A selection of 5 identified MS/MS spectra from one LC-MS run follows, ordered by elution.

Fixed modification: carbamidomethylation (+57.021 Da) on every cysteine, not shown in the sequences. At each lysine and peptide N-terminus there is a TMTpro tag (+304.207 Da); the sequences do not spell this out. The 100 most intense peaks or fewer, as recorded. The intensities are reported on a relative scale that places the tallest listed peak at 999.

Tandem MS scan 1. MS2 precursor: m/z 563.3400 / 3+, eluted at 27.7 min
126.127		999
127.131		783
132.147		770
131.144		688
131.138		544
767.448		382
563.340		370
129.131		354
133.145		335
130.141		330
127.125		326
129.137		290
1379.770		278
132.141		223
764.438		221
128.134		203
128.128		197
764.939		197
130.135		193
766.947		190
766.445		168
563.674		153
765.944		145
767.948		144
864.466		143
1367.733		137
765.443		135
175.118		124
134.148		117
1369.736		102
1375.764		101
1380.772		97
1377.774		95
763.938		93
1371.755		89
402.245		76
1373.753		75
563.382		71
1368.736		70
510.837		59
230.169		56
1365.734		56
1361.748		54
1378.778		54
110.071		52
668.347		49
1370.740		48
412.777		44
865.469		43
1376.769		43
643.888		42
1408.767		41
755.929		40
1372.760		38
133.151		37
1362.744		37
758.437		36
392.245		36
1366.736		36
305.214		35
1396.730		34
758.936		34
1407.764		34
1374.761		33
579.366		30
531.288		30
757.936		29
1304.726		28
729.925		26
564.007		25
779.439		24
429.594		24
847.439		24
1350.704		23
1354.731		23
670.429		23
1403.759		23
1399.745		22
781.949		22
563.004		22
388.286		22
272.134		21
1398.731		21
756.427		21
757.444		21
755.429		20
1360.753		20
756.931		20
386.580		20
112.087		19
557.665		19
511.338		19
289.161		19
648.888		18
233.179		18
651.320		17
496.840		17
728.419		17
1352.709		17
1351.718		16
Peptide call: SKPVHELNR - 99%
Matched peaks: 126.13 is reporter | 127.13 is reporter | 132.15 is reporter | 131.14 is reporter | 131.14 is reporter | 563.34 is p+++ | 129.13 is reporter | 133.15 is reporter | 130.14 is reporter | 127.13 is reporter | 129.14 is reporter | 132.14 is reporter | 128.13 is reporter | 128.13 is reporter | 130.14 is reporter | 563.67 is p+++ iso1 | 864.47 is y7 | 175.12 is y1 | 134.15 is reporter | 402.25 is y3 | 510.84 is b4++ | 110.07 is immonium H | 668.35 is y5 | 412.78 is b2++ | 865.47 is y7 iso1 | 643.89 is b6++ | 133.15 is reporter | 392.25 is b1 | 305.21 is intact tag | 579.37 is b5++ | 531.29 is y4 | 564.01 is p+++ iso2 | 847.44 is y7-NH3 | 272.13 is y2-NH3 | 757.44 is b8++ | 112.09 is immonium R-NH3 | 557.67 is p-NH3+++ | 511.34 is b4++ iso1 | 289.16 is y2 | 648.89 is y8++ | 651.32 is y5-NH3

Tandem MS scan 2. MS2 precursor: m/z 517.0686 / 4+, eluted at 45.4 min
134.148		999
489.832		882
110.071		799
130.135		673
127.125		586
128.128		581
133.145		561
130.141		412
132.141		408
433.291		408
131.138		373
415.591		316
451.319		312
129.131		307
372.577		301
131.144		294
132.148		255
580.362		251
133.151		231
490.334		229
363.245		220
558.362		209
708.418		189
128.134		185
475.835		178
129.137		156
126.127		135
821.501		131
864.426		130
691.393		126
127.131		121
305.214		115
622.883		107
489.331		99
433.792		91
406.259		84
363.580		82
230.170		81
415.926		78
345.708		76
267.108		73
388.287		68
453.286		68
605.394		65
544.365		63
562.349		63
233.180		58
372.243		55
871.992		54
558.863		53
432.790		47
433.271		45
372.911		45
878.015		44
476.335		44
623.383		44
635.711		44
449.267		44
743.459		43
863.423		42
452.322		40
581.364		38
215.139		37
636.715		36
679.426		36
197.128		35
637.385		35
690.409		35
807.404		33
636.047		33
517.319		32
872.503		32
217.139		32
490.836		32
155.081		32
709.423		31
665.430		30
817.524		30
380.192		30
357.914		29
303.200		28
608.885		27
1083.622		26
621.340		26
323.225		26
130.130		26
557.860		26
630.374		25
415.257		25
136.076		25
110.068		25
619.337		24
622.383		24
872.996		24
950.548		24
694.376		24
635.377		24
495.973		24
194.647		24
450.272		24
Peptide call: QKLHELQEK - 99%
Matched peaks: 134.15 is reporter | 489.83 is b3++ | 110.07 is immonium H | 130.14 is reporter | 127.13 is reporter | 128.13 is reporter | 133.15 is reporter | 130.14 is reporter | 132.14 is reporter | 433.29 is b2++ | 131.14 is reporter | 415.59 is b5+++ | 451.32 is y1 | 129.13 is reporter | 372.58 is b4+++ | 131.14 is reporter | 132.15 is reporter | 580.36 is y2 | 133.15 is reporter | 490.33 is b3++ iso1 | 558.36 is b4++ | 708.42 is y3 | 128.13 is reporter | 129.14 is reporter | 126.13 is reporter | 821.50 is y4 | 691.39 is y3-NH3 | 127.13 is reporter | 305.21 is intact tag | 622.88 is b5++ | 433.79 is b2++ iso1 | 415.93 is b5+++ iso1 | 345.71 is y3-H2O++ | 267.11 is internal HE | 453.29 is b6+++ | 562.35 is y2-H2O | 558.86 is b4++ iso1 | 433.27 is b1 | 372.91 is b4+++ iso1 | 623.38 is b5++ iso1 | 743.46 is b7++ | 452.32 is y1 iso1 | 581.36 is y2 iso1 | 679.43 is b6++ | 690.41 is y3-H2O | 490.84 is b3++ iso2 | 709.42 is y3 iso1 | 380.19 is internal LHE | 130.13 is reporter | 950.55 is y5 | 495.97 is b7+++

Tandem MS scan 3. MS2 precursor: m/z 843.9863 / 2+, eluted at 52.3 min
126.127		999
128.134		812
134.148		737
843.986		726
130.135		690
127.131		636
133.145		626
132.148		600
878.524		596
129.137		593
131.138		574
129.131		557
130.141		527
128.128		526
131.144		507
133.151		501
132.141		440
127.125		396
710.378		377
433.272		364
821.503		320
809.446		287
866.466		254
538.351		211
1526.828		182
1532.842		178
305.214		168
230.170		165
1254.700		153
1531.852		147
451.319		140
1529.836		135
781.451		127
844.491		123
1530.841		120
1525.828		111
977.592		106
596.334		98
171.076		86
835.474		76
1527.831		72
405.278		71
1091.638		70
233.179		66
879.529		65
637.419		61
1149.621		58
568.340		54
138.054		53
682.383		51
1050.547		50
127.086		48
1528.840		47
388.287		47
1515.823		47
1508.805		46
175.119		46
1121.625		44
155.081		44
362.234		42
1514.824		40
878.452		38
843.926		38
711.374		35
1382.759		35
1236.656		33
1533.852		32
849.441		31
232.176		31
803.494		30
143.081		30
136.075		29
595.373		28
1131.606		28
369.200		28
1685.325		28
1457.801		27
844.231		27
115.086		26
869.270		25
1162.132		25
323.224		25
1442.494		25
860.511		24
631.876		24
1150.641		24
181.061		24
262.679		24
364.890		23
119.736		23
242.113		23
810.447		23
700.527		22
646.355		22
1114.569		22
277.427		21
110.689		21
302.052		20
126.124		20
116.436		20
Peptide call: QYNVGPSVSK - 99%
Matched peaks: 126.13 is reporter | 128.13 is reporter | 134.15 is reporter | 843.99 is p++ | 130.14 is reporter | 127.13 is reporter | 133.15 is reporter | 132.15 is reporter | 878.52 is y6 | 129.14 is reporter | 131.14 is reporter | 129.13 is reporter | 130.14 is reporter | 128.13 is reporter | 131.14 is reporter | 133.15 is reporter | 132.14 is reporter | 127.13 is reporter | 710.38 is b3 | 433.27 is b1 | 821.50 is y5 | 809.45 is b4 | 866.47 is b5 | 538.35 is y2 | 305.21 is intact tag | 1254.70 is y9 | 451.32 is y1 | 781.45 is a4 | 844.49 is p++ iso1 | 977.59 is y7 | 596.33 is b2 | 835.47 is p-NH3++ | 405.28 is a1 | 1091.64 is y8 | 879.53 is y6 iso1 | 637.42 is y3 | 1149.62 is b8 | 568.34 is a2 | 682.38 is a3 | 1050.55 is b7 | 127.09 is internal GP-CO | 1121.63 is a8 | 155.08 is internal GP | 1236.66 is b9 | 849.44 is b5-NH3 | 803.49 is y5-H2O | 136.08 is immonium Y | 1131.61 is b8-H2O | 860.51 is y6-H2O | 242.11 is internal GPS | 810.45 is b4 iso1 | 126.12 is reporter

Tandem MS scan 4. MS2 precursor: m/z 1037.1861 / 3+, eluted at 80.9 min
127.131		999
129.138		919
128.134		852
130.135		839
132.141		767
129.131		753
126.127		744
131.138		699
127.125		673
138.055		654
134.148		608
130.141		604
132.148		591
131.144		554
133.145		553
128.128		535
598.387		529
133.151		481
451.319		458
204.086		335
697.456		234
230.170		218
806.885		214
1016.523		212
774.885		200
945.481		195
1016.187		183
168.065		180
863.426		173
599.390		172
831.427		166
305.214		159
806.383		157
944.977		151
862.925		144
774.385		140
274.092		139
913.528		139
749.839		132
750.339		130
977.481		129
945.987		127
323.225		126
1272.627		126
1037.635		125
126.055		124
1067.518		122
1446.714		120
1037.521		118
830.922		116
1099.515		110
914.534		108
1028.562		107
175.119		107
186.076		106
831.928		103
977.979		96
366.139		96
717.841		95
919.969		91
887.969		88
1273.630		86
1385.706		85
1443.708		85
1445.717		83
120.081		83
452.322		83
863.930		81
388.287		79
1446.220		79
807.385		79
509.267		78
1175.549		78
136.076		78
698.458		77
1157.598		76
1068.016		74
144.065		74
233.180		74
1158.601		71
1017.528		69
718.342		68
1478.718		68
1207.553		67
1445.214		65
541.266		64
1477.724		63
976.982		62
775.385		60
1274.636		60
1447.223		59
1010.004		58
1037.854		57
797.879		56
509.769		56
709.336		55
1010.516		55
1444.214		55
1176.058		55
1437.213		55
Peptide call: SSRPSM[Oxidation]DSEGGSLLLDEDSEVFK - 99%
Matched peaks: 127.13 is reporter | 129.14 is reporter | 128.13 is reporter | 130.14 is reporter | 132.14 is reporter | 129.13 is reporter | 126.13 is reporter | 131.14 is reporter | 127.13 is reporter | 134.15 is reporter | 130.14 is reporter | 132.15 is reporter | 131.14 is reporter | 133.15 is reporter | 128.13 is reporter | 598.39 is y2 | 133.15 is reporter | 451.32 is y1 | 697.46 is y3 | 806.89 is b13++ iso1 | 863.43 is b14++ iso1 | 599.39 is y2 iso1 | 305.21 is intact tag | 806.38 is b13++ | 862.93 is b14++ | 913.53 is y5 | 749.84 is b12++ | 750.34 is b12++ iso1 | 977.48 is b16++ iso1 | 1272.63 is y8 | 914.53 is y5 iso1 | 1028.56 is y6 | 977.98 is b16++ iso2 | 1273.63 is y8 iso1 | 1385.71 is y9 | 120.08 is immonium F | 452.32 is y1 iso1 | 863.93 is b14++ iso2 | 807.39 is b13++ iso2 | 698.46 is y3 iso1 | 1157.60 is y7 | 1158.60 is y7 iso1 | 1017.53 is b7-CH4SO | 541.27 is b7++ | 976.98 is b16++ | 1274.64 is y8 iso2

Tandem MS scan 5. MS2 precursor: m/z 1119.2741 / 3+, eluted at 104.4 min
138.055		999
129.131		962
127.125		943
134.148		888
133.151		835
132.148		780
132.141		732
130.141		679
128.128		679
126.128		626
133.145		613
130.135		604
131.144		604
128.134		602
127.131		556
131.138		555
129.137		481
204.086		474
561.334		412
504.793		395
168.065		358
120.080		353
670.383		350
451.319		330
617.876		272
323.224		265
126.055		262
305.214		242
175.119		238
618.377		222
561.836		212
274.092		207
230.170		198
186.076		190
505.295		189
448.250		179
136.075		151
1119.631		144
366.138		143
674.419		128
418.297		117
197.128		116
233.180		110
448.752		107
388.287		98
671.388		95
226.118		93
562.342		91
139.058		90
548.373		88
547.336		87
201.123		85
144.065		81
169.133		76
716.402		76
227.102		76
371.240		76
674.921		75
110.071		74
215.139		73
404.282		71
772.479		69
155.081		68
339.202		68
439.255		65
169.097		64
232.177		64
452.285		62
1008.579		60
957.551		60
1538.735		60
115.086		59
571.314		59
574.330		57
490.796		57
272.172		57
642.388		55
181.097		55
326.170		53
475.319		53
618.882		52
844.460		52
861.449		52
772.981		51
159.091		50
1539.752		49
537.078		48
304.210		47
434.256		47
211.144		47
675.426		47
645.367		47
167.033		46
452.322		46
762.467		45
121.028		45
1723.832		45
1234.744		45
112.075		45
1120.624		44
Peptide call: EHVPQLLLLLTAGQSEDSYLQAANALTR - 99%
Matched peaks: 129.13 is reporter | 127.13 is reporter | 134.15 is reporter | 133.15 is reporter | 132.15 is reporter | 132.14 is reporter | 130.14 is reporter | 128.13 is reporter | 126.13 is reporter | 133.15 is reporter | 130.14 is reporter | 131.14 is reporter | 128.13 is reporter | 127.13 is reporter | 131.14 is reporter | 129.14 is reporter | 561.33 is b7++ | 504.79 is b6++ | 670.38 is b3 | 617.88 is b8++ | 305.21 is intact tag | 175.12 is y1 | 618.38 is b8++ iso1 | 561.84 is b7++ iso1 | 505.30 is b6++ iso1 | 448.25 is b5++ | 136.08 is immonium Y | 674.42 is b9++ | 448.75 is b5++ iso1 | 671.39 is b3 iso1 | 562.34 is b7++ iso2 | 716.40 is y7 | 371.24 is y3-H2O | 674.92 is b9++ iso1 | 110.07 is immonium H | 772.48 is b11-H2O++ | 339.20 is internal PQL | 452.29 is internal PQLL | 1008.58 is b6 | 957.55 is y9 | 1538.74 is y14 | 571.31 is b2 | 574.33 is y5 | 642.39 is a3 | 618.88 is b8++ iso2 | 844.46 is y8 | 772.98 is b11-H2O++ iso1 | 434.26 is b1 | 675.43 is b9++ iso2 | 645.37 is y6 | 1723.83 is y16 | 1234.74 is b8

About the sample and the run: The biological material was derived from Homo sapiens. Enzyme: trypsin. Fragmentation: HCD; instrument: Orbitrap Exploris 480.